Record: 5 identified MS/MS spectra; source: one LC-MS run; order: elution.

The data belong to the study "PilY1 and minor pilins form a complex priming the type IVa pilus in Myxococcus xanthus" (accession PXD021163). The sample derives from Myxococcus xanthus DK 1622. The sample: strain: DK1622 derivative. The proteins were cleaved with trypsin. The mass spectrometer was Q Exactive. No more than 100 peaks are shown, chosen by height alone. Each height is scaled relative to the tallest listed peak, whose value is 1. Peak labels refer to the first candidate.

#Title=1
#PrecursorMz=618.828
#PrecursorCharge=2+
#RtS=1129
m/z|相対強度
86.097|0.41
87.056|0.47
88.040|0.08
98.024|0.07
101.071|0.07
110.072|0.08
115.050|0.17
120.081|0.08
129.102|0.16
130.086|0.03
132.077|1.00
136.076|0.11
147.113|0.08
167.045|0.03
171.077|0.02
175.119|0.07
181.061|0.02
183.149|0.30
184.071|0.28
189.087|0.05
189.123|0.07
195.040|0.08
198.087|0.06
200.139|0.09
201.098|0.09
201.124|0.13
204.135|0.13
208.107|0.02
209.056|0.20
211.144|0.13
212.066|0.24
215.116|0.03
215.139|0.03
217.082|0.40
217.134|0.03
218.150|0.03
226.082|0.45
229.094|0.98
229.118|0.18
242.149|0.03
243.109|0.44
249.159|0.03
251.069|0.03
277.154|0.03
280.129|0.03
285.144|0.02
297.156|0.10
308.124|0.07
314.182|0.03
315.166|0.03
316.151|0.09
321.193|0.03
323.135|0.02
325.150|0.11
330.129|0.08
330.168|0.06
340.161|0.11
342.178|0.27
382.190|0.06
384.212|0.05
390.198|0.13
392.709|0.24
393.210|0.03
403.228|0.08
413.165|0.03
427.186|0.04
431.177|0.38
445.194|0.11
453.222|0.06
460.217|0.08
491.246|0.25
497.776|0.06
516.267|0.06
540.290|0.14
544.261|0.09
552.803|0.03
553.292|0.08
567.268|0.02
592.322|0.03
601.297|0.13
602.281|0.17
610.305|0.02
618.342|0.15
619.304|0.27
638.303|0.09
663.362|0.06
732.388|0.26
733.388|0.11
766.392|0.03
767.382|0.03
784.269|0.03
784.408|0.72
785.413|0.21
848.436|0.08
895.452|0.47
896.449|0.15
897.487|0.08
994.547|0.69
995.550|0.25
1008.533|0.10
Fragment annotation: 147.113 = y1, 218.150 = y2, 403.228 = y4, 540.290 = y5, 784.408 = y7, 392.709 = y7^2, 897.487 = y8, 994.547 = y9, 497.776 = y9^2, 243.109 = b2, 340.161 = b3, 129.102 = y1-18, 130.086 = y1-17, 200.139 = y2-18, 201.124 = y2-17, 314.182 = y3-18, 315.166 = y3-17, 767.382 = y7-17, 553.292 = y10-17^2, 226.082 = b2-17, 323.135 = b3-17, 87.056 = a1, 215.116 = a2, 382.190 = int(PFH), 453.222 = int(PFHA), 567.268 = int(PFHAN), 592.322 = int(PLPFH), 638.303 = int(PFHANA), 663.362 = int(PLPFHA), 86.097 = immonium L/I, 101.071 = immonium Q, 110.072 = immonium H, 120.081 = immonium F, 393.210 = y7^2 isotope, 785.413 = y7 isotope, 995.550 = y9 isotope
Leading candidate: NQPLPFHANAK
Estimated probability: 0.99
Alternatives: none in contention
Mods: none; Taxon: Myxococcus xanthus; Observed mass: 1235.641 Da; Order not fixed by the main ion series: N1-Q2, P5-F6, A8-N9
Looks chimeric with: NNIYIQTGEGK, charge 2, m/z 618.81; its peaks: 204.135 = y2, 229.094 = b2, 342.178 = b3, 390.198 = y4, 491.246 = y5, 619.304 = y6, 732.388 = y7, 895.452 = y8, 1008.533 = y9

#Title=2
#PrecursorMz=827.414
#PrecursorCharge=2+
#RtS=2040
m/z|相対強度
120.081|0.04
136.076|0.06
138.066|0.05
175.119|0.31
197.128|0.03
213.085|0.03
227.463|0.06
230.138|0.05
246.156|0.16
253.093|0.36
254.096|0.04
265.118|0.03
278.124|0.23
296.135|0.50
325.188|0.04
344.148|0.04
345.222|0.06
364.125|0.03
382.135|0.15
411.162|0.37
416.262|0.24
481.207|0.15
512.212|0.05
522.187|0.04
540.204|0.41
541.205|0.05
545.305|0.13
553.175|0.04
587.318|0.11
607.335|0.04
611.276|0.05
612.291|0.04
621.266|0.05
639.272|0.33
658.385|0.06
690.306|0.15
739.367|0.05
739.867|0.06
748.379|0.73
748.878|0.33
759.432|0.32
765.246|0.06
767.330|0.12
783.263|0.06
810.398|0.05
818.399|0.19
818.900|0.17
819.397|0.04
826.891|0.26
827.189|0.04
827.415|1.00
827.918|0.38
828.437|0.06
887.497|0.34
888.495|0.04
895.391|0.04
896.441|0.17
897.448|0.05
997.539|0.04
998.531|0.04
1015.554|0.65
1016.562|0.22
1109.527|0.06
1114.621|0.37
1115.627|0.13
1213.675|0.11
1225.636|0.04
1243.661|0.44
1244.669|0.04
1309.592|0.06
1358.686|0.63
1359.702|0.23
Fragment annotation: 175.119 = y1, 246.156 = y2, 345.222 = y3, 416.262 = y4, 545.305 = y5, 658.385 = y6, 759.432 = y7, 887.497 = y8, 1015.554 = y9, 1114.621 = y10, 1243.661 = y11, 1358.686 = y12, 748.379 = y13^2, 296.135 = b3, 411.162 = b4, 540.204 = b5, 639.272 = b6, 767.330 = b7, 895.391 = b8, 1109.527 = b10, 1309.592 = b12, 997.539 = y9-18, 998.531 = y9-17, 739.367 = y13-18^2, 739.867 = y13-17^2, 278.124 = b3-18, 522.187 = b5-18, 621.266 = b6-18, 611.276 = b11-17^2, 512.212 = a5, 818.399 = precursor-18^2, 827.415 = precursor^2, 253.093 = int(HD), 344.148 = int(DEV), 364.125 = int(HDE-18), 382.135 = int(HDE), 481.207 = int(HDEV), 254.096 = int(HD) isotope, 541.205 = b5 isotope, 748.878 = y13^2 isotope, 818.900 = precursor-18^2 isotope, 819.397 = precursor-18^2 2nd isotope, 827.918 = precursor^2 isotope, 888.495 = y8 isotope, 1016.562 = y9 isotope, 1115.627 = y10 isotope, 1244.669 = y11 isotope
Leading candidate: SAHDEVQQTLEAVAR
Estimated probability: 0.99
Alternatives: none in contention
Mods: none; Taxon: Myxococcus xanthus; Observed mass: 1652.813 Da; Order not fixed by the main ion series: S1-A2

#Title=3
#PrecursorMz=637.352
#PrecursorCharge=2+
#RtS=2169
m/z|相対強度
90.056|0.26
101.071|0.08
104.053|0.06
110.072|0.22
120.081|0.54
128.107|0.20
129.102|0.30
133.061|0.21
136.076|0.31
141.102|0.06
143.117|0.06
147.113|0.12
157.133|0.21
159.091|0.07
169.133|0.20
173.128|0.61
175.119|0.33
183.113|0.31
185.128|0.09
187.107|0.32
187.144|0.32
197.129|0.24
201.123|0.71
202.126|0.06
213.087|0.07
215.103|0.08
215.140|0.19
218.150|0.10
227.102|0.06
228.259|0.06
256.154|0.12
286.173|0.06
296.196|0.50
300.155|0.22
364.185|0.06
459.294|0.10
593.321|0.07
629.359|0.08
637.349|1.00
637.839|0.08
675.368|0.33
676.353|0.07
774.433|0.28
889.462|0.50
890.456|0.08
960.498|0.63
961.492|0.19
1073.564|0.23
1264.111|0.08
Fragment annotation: 147.113 = y1, 218.150 = y2, 459.294 = y5, 675.368 = y7, 774.433 = y8, 889.462 = y9, 960.498 = y10, 201.123 = b2, 129.102 = y1-18, 183.113 = b2-18, 296.196 = b3-18, 173.128 = a2, 637.349 = precursor^2, 157.133 = int(LA-28), 185.128 = int(LA), 187.107 = int(VS), 187.144 = int(TL-28), 197.129 = int(TL-18), 215.103 = int(DV), 215.140 = int(TL), 286.173 = int(TLA), 300.155 = int(LAD), 202.126 = b2 isotope
Leading candidate: VTLADVSEAGLAK
Estimated probability: 0.99
Alternatives: none in contention
Mods: none; Taxon: Myxococcus xanthus; Observed mass: 1272.689 Da; Order not fixed by the main ion series: V1-T2, S7-E8, A9-L11

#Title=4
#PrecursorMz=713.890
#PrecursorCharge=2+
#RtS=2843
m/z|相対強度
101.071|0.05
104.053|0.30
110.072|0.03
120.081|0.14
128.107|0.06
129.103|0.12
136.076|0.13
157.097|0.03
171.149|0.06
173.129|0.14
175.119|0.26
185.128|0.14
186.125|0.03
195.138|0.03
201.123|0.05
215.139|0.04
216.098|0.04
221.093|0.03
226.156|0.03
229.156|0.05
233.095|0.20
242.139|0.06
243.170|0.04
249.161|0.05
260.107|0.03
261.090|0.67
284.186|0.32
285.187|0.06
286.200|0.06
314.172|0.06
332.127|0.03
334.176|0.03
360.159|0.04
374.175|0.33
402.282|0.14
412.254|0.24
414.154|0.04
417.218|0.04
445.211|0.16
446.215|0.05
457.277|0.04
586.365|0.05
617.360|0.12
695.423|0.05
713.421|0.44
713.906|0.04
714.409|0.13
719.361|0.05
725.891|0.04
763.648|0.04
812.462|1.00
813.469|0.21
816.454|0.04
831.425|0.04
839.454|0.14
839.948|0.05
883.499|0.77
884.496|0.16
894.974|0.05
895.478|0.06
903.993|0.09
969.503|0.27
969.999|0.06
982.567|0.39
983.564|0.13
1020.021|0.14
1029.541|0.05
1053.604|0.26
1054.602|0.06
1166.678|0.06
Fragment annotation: 175.119 = y1, 586.365 = y6, 812.462 = y8, 883.499 = y9, 982.567 = y10, 1053.604 = y11, 1166.678 = y12, 261.090 = b2, 374.175 = b3, 445.211 = b4, 233.095 = a2, 417.218 = a4, 129.103 = int(VG-28), 157.097 = int(VG), 185.128 = int(LA), 314.172 = int(ELA), 104.053 = immonium M, 446.215 = b4 isotope, 813.469 = y8 isotope, 884.496 = y9 isotope, 983.564 = y10 isotope, 1054.602 = y11 isotope
Leading candidate: MELAVAPEAVGALR
Estimated probability: 0.99
Alternatives: none in contention
Mods: none; Taxon: Myxococcus xanthus; Observed mass: 1425.765 Da; Order not fixed by the main ion series: M1-E2, P7-E8, A9-L13

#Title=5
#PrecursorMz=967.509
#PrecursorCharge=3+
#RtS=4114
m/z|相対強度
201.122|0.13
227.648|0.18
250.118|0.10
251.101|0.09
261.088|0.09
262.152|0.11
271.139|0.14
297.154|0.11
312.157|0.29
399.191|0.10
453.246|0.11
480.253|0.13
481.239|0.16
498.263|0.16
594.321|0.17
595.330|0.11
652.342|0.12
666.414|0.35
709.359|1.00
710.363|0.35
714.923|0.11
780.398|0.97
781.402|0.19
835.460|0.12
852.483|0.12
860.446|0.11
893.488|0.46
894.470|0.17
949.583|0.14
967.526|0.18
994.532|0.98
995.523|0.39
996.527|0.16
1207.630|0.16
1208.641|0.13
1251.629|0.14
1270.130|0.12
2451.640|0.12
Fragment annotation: 480.253 = y4, 652.342 = y6, 709.359 = y7, 780.398 = y8, 893.488 = y9, 994.532 = y10, 1207.630 = y12, 271.139 = b3, 399.191 = b5, 498.263 = b6, 852.483 = b9, 894.470 = y18-18^2, 481.239 = b6-17, 594.321 = b7-17, 835.460 = b9-17, 1251.629 = b14-18, 201.122 = int(VT), 595.330 = b7-17 isotope, 710.363 = y7 isotope, 781.402 = y8 isotope, 1208.641 = y12 isotope
Leading candidate: GNVAGVIQLEGGSSPVDINVTLAGTAFSAR
Estimated probability: 0.90
Alternatives: none in contention
Mods: none; Taxon: Myxococcus xanthus; Observed mass: 2899.505 Da; Order not fixed by the main ion series: G1-V3, A4-G5, I7-L9, E10-I18, N19-V20, T25-A26, F27-R30